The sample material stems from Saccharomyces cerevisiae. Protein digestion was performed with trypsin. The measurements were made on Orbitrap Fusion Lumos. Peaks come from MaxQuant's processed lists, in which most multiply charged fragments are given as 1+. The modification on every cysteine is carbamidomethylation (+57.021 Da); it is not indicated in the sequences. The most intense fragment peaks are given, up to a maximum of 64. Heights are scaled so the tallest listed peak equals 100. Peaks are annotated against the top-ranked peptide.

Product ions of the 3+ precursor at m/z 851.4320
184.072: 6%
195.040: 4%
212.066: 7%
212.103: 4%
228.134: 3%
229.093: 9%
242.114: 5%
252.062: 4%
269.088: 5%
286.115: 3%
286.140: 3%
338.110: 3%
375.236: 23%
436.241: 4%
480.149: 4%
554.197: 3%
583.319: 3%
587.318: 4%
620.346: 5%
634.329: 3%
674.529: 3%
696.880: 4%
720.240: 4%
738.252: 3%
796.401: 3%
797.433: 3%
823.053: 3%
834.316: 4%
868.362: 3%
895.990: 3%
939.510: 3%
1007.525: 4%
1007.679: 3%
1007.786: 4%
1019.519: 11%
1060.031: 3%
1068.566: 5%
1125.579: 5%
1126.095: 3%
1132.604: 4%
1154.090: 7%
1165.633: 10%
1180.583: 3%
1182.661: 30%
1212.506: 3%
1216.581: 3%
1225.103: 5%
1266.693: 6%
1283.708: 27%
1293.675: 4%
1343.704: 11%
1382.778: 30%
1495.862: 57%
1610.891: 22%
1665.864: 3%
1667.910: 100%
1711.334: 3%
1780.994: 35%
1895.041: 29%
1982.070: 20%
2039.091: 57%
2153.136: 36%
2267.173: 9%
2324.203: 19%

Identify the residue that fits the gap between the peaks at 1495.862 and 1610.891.
The gap is 115.029, which matches aspartate (D), residue mass 115.027.

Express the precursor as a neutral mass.
2551.274 Da, obtained as 3 × (m/z − 1.00728).

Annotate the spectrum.
mz,ion
212.066,b2-NH3
228.134,internal NL
229.093,b2
269.088,b3-NH3
286.115,b3
286.140,internal LGD
375.236,y3
436.241,y7++
554.197,b6-NH3
583.319,y10-NH3++
587.318,y5
797.433,y14-NH3++
868.362,b9-NH3
939.510,y17-NH3++
1125.579,y21-NH3++
1154.090,y22-NH3++
1165.633,y10-NH3
1180.583,b23-H2O++
1182.661,y10
1266.693,y11-NH3
1283.708,y11
1382.778,y12
1495.862,y13
1610.891,y14
1667.910,y15
1780.994,y16
1895.041,y17
1982.070,y18
2039.091,y19
2153.136,y20
2267.173,y21
2324.203,y22

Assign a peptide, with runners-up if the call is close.
NNGNNGSNLGDIVTPTIQRPDVTR (prob. 99%)

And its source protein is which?
Protein MUK1 (MUK1, Q02866), residues 449 to 472.

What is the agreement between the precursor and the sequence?
The computed m/z is 851.4319; the error is therefore +0.1 ppm.

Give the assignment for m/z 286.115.
mz=286.115; ion=b3; description=the first 3 residues (NNG), charge 1+

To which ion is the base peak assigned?
Peak at m/z 1667.910, assigned y15: the last 15 residues (GDIVTPTIQRPDVTR), charge 1+.